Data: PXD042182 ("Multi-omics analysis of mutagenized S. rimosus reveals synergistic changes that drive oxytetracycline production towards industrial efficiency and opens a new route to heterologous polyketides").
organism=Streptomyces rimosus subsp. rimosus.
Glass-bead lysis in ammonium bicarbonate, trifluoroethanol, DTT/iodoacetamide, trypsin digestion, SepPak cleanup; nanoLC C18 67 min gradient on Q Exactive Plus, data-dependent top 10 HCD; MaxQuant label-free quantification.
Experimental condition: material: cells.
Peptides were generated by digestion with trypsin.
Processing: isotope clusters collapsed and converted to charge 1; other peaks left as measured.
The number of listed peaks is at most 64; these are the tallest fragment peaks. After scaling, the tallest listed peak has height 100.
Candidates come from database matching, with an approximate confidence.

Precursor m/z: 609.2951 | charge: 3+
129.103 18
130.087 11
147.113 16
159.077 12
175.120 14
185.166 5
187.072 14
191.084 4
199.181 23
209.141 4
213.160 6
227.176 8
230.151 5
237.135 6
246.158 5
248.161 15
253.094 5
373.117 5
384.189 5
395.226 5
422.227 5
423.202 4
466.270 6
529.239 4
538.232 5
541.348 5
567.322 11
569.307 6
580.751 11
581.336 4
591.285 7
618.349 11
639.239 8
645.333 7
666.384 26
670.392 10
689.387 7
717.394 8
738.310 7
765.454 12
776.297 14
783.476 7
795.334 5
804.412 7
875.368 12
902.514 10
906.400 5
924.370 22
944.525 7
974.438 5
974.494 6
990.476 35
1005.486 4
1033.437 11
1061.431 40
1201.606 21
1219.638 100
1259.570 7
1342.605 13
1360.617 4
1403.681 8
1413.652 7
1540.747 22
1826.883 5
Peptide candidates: {"GEVHDEAGEHVVTAFTK": "99%"}
Chemical formula: C79H120N22O28
Precursor error: -0.4 ppm
Matched intensity: 47%
Cleavages seen: 14 of 16
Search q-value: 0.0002
Source protein: UPF0336 protein SRIMR7_22190 (SRIMR7_22190, A0ABY3Z3G8)
Position in protein: 125-141
Taxon: Streptomyces rimosus
Neutral mass: 1824.863 Da
Order not shown by the fragments: G1-E2, E6-A7
What each peak is: 129.103 is y1-H2O, 130.087 is y1-NH3, 147.113 is y1, 159.077 is a2, 187.072 is b2, 209.141 is int VH-CO, 230.151 is y2-H2O, 237.135 is int VH, 248.161 is y2, 253.094 is int HD, 395.226 is y3, 423.202 is b4, 466.270 is y4, 538.232 is b5, 567.322 is y5, 580.751 is b11^2, 666.384 is y6, 738.310 is b7, 765.454 is y7, 795.334 is b8, 902.514 is y8, 924.370 is b9, 1033.437 is a10, 1061.431 is b10, 1259.570 is b12, 1342.605 is b13-H2O, 1360.617 is b13, 1403.681 is y13, 1413.652 is b14-H2O, 1540.747 is y14